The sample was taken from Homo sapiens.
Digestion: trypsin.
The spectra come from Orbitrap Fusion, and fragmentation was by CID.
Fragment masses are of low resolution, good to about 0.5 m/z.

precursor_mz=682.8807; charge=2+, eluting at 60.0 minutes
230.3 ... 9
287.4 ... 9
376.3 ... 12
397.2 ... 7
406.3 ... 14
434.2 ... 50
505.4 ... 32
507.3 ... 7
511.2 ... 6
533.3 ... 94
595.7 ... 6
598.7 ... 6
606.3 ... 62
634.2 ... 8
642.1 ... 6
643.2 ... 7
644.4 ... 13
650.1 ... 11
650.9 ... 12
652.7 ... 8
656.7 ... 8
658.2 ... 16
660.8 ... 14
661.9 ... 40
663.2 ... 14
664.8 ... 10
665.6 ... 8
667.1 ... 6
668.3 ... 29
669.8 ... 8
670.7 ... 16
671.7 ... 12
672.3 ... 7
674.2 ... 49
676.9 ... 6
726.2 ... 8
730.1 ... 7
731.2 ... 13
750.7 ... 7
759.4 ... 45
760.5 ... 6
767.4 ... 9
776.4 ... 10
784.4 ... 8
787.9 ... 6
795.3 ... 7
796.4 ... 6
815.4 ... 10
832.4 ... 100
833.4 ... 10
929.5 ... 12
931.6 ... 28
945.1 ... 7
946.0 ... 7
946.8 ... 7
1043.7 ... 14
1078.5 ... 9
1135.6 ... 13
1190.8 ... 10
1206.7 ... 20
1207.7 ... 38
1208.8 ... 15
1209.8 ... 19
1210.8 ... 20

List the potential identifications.
[TMT6plex]-GFVPEK[Acetyl]NFR (very strong, 99%)

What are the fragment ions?
832.4 (y6); 533.3 (b3); 606.3 (y4); 434.2 (b2); 674.2 (precursor-H2O^2+); 759.4 (b5); 505.4 (a3); 931.6 (y7); 1043.7 (b7); 406.3 (a2); 929.5 (b6); 833.4 (y6 isotope); 815.4 (y6-NH3); 1078.5 (y8); 760.5 (b5 isotope)

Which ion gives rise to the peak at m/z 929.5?
Assignment for m/z 929.5: b6, i.e. the first 6 residues (GFVPEK), charge 1+.

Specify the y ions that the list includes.
y4, y6, y7 and y8.

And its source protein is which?
Thyroid hormone receptor-associated protein 3 (THRAP3, Q9Y2W1), residues 514 to 522.